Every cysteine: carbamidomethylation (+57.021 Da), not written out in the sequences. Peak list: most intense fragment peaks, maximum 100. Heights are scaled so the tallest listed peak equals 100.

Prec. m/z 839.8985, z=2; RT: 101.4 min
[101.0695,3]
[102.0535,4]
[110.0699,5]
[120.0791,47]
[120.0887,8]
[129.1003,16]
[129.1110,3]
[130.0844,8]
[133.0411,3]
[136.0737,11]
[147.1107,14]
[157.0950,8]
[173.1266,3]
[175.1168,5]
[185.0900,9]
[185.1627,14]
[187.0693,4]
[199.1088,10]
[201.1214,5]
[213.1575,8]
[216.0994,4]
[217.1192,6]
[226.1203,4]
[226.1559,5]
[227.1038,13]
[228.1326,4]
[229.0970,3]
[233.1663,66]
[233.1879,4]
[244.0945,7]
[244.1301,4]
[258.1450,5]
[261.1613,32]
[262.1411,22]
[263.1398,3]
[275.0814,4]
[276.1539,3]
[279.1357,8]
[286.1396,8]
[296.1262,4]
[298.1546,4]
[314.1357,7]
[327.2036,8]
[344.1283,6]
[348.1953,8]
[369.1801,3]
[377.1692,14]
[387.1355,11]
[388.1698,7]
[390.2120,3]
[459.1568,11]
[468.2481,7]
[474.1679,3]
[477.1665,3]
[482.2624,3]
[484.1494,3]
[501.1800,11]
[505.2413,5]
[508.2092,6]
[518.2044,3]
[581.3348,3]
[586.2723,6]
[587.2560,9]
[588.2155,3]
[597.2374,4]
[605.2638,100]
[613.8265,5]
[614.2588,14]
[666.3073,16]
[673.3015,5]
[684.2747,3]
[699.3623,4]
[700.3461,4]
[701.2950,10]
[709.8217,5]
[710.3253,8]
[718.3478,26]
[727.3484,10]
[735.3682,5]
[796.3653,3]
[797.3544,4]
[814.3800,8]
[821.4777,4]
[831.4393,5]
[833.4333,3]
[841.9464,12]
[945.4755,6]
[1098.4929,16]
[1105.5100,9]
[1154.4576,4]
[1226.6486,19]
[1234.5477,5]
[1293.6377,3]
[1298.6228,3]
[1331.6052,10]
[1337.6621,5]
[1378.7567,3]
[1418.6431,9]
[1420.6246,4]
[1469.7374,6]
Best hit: FISPECNILPMDDK
How sure: high, 99%
Also possible: none in contention
Modified residues: only the fixed ones; Molecular formula: C73H115N17O24S2; Monoisotopic mass: 1677.7742 Da; Precursor error: +4.9 ppm; Bonds covered: 11 of 13; Taxon: Candida albicans; Order not fixed by the main ion series: F1-I2, D13-K14
Peak assignments:
- 605.2638: y5
- 233.1663: a2
- 120.0791: immonium F
- 261.1613: b2
- 718.3478: y6
- 262.1411: y2
- 666.3073: y11 2+
- 377.1692: y3
- 227.1038: internal-PE
- 459.1568: internal-PMDD
- 387.1355: internal-PEC
- 501.1800: internal-PECN
- 1331.6052: y11
- 727.3484: internal-PECNIL
- 199.1088: internal-PE-CO
- 1418.6431: y12
- 587.2560: y5-H2O
- 1105.5100: y9
- 710.3253: y12 2+ isotope
- 348.1953: b3
- 388.1698: internal-CNI
- 314.1357: internal-SPE
- 344.1283: internal-PMD
- 945.4755: y8
- 508.2092: y4
- 831.4393: y7
- 709.8217: y12 2+
- 1234.5477: y10
- 275.0814: internal-CN
- 296.1262: internal-SPE-H2O
- 244.1301: y2-H2O
- 474.1679: internal-SPEC

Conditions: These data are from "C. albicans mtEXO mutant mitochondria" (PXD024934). Taxon: Candida albicans. Peptides were generated by digestion with trypsin. Spectra were recorded on LTQ Orbitrap Elite using HCD fragmentation.